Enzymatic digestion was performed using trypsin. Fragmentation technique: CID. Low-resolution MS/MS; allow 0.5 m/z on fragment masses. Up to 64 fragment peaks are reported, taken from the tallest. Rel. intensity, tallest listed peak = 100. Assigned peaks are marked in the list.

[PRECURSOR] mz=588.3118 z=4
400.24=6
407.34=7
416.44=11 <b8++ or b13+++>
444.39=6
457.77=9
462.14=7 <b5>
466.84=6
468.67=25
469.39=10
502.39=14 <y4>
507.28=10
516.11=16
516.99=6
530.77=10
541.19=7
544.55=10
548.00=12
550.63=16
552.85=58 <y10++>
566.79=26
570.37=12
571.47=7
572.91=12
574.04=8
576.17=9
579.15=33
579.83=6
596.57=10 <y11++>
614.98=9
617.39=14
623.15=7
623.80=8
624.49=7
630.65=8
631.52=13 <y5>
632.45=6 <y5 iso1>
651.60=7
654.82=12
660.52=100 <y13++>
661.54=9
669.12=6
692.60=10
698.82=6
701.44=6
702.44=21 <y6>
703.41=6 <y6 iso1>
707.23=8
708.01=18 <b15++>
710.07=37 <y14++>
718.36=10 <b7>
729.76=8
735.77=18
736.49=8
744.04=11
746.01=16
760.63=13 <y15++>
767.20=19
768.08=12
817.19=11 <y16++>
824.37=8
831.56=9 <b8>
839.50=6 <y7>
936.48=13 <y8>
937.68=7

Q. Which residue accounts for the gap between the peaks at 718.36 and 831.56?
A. Delta = 113.20; match: leucine or isoleucine (L/I) (residue mass 113.08).

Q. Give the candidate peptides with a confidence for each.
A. SGSDDKKITVGASPAPHAEILEK
ID confidence: 99%

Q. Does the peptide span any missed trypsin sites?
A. Count: 2. Location: after K6 and K7.